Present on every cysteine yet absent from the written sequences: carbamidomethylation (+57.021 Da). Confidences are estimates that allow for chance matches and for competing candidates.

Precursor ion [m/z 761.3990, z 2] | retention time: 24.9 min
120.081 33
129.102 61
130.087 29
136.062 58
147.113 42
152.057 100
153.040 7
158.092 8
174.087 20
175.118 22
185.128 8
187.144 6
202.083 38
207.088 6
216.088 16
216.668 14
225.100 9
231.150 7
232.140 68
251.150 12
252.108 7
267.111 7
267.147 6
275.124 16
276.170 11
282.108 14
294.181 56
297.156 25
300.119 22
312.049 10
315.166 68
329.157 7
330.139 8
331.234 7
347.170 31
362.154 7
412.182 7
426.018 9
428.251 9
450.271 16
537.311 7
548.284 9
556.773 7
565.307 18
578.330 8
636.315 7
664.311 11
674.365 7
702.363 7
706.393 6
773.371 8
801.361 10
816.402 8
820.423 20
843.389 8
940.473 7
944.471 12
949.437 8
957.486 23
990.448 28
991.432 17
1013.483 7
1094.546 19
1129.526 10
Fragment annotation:
147.113 y1 +K
294.181 y2 +F
450.271 y4 +GV
578.330 y5 +Q
706.393 y6 +Q
820.423 y7 +N
957.486 y8 +H
1094.546 y9 +H
202.083 b2 +NS
315.166 b3 +L
428.251 b4 +I
565.307 b5 +H
702.363 b6 +H
816.402 b7 +N
944.471 b8 +Q
129.102 y1-H2O
130.087 y1-NH3
276.170 y2-H2O
940.473 y8-NH3
297.156 b3-H2O
548.284 b5-NH3
556.773 b10-NH3++
174.087 a2
537.311 a5
251.150 internal-IH
252.108 internal-HN
275.124 internal-HH
120.081 F immonium
Best match: NSLIHHNQQGVFK (very high, 99%)
Theoretical neutral mass: 1520.7848 Da; Error: -0.9 ppm; Source protein: Para-aminobenzoate synthase glutamine amidotransferase component II (pabA, B4EZ62); Location: 104-116; Neutral mass: 1520.783 Da

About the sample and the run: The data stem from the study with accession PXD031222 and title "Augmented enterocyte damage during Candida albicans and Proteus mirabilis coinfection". Organisms in this study: Candida albicans and Proteus mirabilis HI4320. Sample details: strain: HI4320; medium: KBM cell culture medium; treatment: none (unconditioned medium); time: 5 h. The sample was digested using trypsin. The data come from Q Exactive HF.